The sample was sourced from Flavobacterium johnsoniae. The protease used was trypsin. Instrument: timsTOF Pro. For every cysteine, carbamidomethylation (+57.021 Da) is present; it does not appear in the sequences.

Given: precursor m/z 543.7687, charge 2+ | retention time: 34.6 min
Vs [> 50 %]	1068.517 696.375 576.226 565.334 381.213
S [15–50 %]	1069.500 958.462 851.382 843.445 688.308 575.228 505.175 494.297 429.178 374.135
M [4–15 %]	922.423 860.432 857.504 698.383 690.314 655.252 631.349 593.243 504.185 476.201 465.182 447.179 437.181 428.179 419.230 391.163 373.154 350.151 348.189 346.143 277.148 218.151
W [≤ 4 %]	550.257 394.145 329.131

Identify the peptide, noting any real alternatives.
QDFMAIYAK [99%]

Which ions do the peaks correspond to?
565.334 (y5), 381.213 (y3), 696.375 (y6), 843.445 (y7), 575.228 (b5-H2O), 688.308 (b6-H2O), 494.297 (y4), 505.175 (b4-NH3), 374.135 (b3-NH3), 958.462 (y8), 851.382 (b7-H2O), 373.154 (b3-H2O), 391.163 (b3), 348.189 (AIY internal), 350.151 (FMA internal), 504.185 (b4-H2O), 465.182 (DFMA internal), 218.151 (y2), 593.243 (b5), 419.230 (AIYA internal), 922.423 (b8-H2O), 394.145 (DFM internal)